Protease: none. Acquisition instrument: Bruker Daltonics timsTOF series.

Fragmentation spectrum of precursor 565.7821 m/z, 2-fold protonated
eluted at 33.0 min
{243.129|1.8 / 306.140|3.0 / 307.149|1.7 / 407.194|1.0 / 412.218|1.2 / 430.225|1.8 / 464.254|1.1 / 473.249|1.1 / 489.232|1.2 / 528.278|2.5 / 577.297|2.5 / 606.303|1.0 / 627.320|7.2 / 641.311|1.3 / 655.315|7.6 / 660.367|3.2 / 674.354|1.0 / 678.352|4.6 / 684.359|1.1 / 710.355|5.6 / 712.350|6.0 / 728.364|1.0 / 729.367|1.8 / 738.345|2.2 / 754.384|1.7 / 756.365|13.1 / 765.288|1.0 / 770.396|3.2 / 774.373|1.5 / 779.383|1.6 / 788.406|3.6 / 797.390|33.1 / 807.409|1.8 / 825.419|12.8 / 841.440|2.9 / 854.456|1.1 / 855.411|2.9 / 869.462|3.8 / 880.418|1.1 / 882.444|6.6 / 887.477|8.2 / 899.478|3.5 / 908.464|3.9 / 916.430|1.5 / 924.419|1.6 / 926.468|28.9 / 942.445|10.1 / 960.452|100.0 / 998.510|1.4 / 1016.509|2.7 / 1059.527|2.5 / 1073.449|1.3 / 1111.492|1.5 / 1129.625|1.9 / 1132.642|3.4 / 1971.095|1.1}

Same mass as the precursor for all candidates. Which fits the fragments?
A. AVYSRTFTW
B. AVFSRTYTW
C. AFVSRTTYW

Option A. Matched b and y ions by option: 9 for A, 6 for B and 3 for C.

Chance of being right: 99%
Fragment assignments:
mz,ion
306.140,y2
710.355,y5
797.390,y6
960.452,y7
1059.527,y8
577.297,b5
678.352,b6
825.419,b7
926.468,b8
779.383,y6-H2O
942.445,y7-H2O
807.409,b7-H2O
908.464,b8-H2O
407.194,internal YSR
Probably mixed in: IEVDGKQVEL/2 at m/z 565.30, with b2 243.129, b7 770.396, y7 788.406, b8 869.462, y8 887.477, b9 998.510, y9 1016.509